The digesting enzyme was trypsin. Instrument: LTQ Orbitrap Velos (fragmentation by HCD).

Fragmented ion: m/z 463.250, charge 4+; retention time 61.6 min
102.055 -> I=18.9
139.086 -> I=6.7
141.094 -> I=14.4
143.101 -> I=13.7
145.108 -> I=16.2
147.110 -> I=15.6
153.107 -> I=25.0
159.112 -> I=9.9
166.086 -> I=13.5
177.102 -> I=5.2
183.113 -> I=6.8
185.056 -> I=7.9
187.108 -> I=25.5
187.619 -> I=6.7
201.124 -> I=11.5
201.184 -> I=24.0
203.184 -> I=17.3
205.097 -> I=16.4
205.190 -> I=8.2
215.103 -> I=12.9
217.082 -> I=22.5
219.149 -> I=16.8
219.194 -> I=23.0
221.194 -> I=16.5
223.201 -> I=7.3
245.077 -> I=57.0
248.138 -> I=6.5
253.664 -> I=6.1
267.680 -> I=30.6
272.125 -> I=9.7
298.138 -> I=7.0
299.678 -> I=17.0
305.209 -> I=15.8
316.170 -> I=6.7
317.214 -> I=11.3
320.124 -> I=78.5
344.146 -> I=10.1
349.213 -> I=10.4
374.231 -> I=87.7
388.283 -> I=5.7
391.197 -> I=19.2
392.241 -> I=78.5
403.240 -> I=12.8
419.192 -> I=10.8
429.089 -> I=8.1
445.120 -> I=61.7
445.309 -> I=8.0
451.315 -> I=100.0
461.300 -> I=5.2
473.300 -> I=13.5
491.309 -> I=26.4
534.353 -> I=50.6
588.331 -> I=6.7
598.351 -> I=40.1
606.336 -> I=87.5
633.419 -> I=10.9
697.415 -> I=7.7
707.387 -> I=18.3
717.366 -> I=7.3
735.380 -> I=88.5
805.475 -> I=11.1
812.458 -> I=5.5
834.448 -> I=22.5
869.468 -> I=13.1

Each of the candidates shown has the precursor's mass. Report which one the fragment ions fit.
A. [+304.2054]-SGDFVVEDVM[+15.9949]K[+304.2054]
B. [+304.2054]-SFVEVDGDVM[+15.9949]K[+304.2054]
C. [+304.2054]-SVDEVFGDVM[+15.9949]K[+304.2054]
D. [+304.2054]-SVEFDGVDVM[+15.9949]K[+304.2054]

[+304.2054]-SVDEVFGDVM[+15.9949]K[+304.2054], choice C.

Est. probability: 0.99
Explained peaks:
- y1, 451.315
- b4, 735.380
- b3, 606.336
- internal-FGD, 320.124
- b1, 392.241
- y2-64, 534.353
- y2, 598.351
- y2-64^2, 267.680
- b2, 491.309
- b5, 834.448
- imm E, 102.055
- a4, 707.387
- y2^2, 299.678
- tag ion, 305.209
- b2-18, 473.300
- y5, 869.468
- y3-64^2, 317.214
- y5-64, 805.475
- y3-64, 633.419
- internal-VFGD, 419.192
- y3^2, 349.213
- internal-VDE, 344.146
- internal-GDV, 272.125
- y3, 697.415
- b4-18, 717.366
- b3-18, 588.331